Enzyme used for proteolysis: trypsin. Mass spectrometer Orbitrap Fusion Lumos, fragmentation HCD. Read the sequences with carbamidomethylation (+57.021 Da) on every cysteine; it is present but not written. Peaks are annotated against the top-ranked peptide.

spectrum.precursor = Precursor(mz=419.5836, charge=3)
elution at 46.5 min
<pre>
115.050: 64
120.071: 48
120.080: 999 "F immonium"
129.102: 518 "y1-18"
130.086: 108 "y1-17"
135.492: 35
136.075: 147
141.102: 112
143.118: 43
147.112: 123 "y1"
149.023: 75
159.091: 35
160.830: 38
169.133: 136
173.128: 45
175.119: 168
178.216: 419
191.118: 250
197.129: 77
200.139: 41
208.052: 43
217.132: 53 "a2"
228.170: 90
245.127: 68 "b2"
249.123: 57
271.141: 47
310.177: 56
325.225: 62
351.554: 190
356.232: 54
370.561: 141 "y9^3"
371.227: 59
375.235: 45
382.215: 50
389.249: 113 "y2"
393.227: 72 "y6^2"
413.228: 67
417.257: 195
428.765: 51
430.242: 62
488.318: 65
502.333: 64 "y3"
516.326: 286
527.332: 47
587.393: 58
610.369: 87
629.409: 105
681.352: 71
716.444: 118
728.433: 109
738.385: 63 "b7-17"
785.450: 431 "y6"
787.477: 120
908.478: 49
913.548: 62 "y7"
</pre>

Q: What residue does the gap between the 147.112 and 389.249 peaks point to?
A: The spacing comes out at 242.137. That corresponds to lysine (K) with a diglycine remnant of ubiquitin, residue mass 242.138.

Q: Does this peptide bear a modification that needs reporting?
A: Yes. What should be reported: a diglycine remnant of ubiquitin on K9.

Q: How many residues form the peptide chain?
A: A total of 10 residues.

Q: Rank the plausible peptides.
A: FPVKPADLK[GG]K 99%